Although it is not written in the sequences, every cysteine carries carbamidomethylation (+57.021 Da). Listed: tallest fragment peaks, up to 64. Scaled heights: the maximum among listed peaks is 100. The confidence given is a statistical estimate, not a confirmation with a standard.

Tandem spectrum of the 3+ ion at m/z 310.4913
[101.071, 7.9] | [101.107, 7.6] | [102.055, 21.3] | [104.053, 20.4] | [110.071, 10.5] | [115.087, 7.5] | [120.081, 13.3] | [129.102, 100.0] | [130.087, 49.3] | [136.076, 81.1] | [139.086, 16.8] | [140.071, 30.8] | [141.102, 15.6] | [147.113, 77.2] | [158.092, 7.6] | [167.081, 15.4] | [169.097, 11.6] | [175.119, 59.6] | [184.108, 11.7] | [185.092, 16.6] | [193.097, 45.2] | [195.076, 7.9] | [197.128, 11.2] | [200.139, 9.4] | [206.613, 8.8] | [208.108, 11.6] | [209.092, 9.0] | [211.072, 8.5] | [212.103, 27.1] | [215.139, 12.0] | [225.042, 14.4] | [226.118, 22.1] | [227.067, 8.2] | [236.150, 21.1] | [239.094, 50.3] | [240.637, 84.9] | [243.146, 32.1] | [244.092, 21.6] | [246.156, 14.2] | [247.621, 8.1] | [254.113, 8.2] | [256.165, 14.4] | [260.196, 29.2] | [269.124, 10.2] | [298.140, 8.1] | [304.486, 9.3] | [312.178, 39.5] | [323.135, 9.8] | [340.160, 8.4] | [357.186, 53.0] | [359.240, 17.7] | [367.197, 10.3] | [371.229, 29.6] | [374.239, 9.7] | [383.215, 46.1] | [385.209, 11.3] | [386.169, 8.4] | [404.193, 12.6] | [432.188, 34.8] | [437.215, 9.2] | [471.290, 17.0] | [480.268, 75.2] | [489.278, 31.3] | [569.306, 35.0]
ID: QTGYPAHR
Conf.: 98%
Mods: none; Calculated monoisotopic mass: 928.4515 Da; Backbone bonds with an ion: 4 of 7; Residues the ladder does not order: Q1-Y4
Annotation:
175.119 y1
312.178 y2
383.215 y3
480.268 y4
240.637 y4^2
158.092 y1-NH3
212.103 b2-H2O
269.124 b3-H2O
432.188 b4-H2O
101.071 a1
304.486 parent-H2O^3
110.071 imm. H
136.076 imm. Y

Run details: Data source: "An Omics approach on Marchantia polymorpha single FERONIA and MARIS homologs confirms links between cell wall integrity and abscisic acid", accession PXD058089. The sample was prepared from Marchantia polymorpha. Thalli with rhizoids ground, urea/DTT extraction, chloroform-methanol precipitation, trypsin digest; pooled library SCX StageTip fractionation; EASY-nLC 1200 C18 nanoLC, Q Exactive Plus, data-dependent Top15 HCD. Experimental condition: run type: fraction series; material: thallus with rhizoids; pooled conditions: Tak-1, Tak-2, Mpfer-1, Mpmri-1; extract: strong cation exchange fractionation; fraction: SCX fraction 8. The digesting enzyme was trypsin. MS instrument: Q Exactive Plus | fragmentation: HCD.